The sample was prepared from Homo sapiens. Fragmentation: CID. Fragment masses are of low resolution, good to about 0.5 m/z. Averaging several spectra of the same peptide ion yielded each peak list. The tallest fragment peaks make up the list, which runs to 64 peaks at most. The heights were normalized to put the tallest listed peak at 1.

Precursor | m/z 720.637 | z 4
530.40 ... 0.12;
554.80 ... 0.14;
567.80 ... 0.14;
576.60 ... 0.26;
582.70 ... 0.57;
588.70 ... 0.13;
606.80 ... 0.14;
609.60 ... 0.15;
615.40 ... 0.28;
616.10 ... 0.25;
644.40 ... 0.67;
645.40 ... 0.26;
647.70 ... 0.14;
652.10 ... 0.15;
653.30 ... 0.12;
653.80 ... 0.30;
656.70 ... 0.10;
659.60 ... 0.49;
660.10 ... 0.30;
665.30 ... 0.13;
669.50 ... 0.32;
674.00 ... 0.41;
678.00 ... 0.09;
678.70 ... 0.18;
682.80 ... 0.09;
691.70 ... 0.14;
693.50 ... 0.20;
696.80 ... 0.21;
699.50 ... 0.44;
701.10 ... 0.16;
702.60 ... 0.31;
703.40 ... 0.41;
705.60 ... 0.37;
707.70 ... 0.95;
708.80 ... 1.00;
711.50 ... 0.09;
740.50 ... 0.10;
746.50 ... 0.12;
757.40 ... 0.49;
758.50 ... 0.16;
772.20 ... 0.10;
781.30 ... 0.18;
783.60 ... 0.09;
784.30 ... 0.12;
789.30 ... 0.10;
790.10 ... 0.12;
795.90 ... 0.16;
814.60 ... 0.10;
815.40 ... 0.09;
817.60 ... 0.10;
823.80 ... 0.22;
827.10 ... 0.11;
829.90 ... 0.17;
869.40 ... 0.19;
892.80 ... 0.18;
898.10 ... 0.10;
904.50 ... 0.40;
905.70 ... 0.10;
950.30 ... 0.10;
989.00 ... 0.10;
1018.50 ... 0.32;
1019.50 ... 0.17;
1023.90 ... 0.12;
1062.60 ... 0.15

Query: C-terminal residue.
Residue: arginine (R).

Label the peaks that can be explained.
y4	530.40
y5 +N	644.40
y6 +I	757.40
y7 +F	904.50
y8 +N	1018.50
b10	1062.60
b18+++	659.60
y5 13C	645.40
y6 13C	758.50
y8 13C	1019.50

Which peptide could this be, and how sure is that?
VASHTPSLLRDVFHTTVNFINQNLR
Estimated probability: 0.99

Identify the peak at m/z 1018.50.
m/z 1018.50: y8, the last 8 residues (NFINQNLR), charge 1+.